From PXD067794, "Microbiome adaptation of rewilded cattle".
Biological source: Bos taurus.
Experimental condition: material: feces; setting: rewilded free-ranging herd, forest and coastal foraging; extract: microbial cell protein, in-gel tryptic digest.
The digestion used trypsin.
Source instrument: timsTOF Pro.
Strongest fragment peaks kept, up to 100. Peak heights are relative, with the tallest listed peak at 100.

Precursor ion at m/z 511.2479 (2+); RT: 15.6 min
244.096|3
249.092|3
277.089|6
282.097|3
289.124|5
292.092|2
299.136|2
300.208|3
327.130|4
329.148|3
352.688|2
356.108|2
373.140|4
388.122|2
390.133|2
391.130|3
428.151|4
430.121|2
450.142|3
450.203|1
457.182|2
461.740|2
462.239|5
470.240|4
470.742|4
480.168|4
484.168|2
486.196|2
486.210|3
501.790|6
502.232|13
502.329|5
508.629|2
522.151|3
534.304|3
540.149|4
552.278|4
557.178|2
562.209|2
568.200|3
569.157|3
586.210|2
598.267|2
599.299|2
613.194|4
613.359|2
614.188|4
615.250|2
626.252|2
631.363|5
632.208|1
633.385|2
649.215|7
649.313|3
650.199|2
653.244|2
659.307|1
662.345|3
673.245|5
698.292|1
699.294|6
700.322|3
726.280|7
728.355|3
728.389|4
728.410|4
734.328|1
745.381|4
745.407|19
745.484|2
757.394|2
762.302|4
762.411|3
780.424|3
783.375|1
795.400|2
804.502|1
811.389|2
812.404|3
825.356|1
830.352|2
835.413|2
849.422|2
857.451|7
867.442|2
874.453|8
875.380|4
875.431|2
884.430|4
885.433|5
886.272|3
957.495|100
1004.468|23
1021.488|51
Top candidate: M[+15.9949]ENEELIK
Estimated probability: 0.95
Other possibilities: n/a
Formula: C42H72N10O17S
Calculated monoisotopic mass: 1020.4798 Da
Measured neutral mass: 1020.481 Da
What each peak is:
249.092	a2
277.089	b2
327.130	b3-CH4SO
391.130	b3
502.232	prec-H2O++
502.329	y4
613.359	y5-H2O
631.363	y5
649.215	b5
728.389	y6-NH3
745.407	y6
762.302	b6
811.389	b7-CH4SO
874.453	y7
875.380	b7
1021.488	prec